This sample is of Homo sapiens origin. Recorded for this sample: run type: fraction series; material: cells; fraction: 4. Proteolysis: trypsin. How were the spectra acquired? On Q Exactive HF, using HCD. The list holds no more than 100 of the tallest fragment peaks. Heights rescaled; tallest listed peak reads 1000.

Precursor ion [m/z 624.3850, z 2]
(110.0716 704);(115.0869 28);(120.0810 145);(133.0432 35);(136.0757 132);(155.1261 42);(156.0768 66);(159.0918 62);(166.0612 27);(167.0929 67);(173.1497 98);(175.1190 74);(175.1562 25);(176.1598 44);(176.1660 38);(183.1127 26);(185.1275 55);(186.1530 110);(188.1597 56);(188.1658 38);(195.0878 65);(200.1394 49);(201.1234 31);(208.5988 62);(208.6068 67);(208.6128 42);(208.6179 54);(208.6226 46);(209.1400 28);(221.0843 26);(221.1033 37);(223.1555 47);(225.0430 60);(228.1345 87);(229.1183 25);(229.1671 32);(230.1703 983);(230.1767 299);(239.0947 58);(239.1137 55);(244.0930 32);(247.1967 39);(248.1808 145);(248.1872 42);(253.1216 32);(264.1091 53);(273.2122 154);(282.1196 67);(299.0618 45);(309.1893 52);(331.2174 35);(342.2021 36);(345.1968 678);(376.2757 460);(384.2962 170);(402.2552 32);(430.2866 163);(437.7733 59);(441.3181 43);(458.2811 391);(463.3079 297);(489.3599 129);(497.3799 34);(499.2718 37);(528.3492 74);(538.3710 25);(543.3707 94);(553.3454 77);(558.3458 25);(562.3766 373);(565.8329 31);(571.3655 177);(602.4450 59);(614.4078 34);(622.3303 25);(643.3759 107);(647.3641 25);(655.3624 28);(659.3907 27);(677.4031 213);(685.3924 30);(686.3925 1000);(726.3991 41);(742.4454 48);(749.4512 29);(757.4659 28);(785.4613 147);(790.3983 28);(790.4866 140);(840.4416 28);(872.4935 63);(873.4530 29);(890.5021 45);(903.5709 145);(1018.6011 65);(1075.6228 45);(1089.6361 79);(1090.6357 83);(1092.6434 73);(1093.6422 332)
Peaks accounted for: 230.17 -> intact tag; 342.20 -> int(LLD); 345.20 -> b1; 376.28 -> y1; 430.29 -> a2; 458.28 -> b2; 463.31 -> y2; 543.37 -> a3; 562.38 -> y3; 571.37 -> b3; 659.39 -> y4-H2O; 677.40 -> y4; 686.39 -> b4; 757.47 -> a5; 785.46 -> b5; 790.49 -> y5; 872.49 -> b6; 903.57 -> y6
Proposed peptides:
1. [TMT6plex]-DLLDVSK[TMT6plex] | confident
Molecular formula: C50[13C]8H100N10[15N]2O17; Calculated mass: 1246.7538 Da; Intensity explained: 49%; Cleavages seen: 6 of 6; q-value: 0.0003; Precursor neutral mass: 1246.755 Da